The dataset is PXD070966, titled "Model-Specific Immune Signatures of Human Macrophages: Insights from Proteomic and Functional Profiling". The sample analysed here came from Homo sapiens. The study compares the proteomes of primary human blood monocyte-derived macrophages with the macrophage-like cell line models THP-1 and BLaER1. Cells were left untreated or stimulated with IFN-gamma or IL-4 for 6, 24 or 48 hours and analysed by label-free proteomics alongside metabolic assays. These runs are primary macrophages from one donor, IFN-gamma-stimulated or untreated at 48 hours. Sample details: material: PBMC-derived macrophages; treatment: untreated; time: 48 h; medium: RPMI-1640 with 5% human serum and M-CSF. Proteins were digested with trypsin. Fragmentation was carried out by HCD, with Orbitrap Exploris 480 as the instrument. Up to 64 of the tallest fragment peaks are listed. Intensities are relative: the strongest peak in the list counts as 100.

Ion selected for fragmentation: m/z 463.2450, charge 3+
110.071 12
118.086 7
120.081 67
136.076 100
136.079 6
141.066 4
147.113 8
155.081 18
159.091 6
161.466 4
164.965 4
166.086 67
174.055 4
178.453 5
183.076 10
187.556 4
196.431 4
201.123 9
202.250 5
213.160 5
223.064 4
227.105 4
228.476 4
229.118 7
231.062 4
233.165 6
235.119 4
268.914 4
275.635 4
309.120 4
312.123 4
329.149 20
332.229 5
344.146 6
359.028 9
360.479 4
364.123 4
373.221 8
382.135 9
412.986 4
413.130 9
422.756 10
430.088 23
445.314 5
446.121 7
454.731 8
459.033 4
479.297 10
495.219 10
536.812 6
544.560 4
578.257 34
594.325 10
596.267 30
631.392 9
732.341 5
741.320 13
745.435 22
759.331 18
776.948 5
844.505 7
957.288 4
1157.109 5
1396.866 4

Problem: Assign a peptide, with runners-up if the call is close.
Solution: EADDIVNWLK[+57.0215]K (confidence 90%)

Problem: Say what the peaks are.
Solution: y1 = 147.113, immonium W = 159.091, b2-H2O = 183.076, y2 = 332.229, y5++ = 373.221, b4-H2O = 413.130, y6++ = 422.756, y3 = 445.314, y7++ = 479.297, y8++ = 536.812, y9++ = 594.325, y4 = 631.392, y5 = 745.435, y6 = 844.505

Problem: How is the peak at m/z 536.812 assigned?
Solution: It is y8++ at m/z 536.812: the last 8 residues (DIVNWLKK), charge 2+.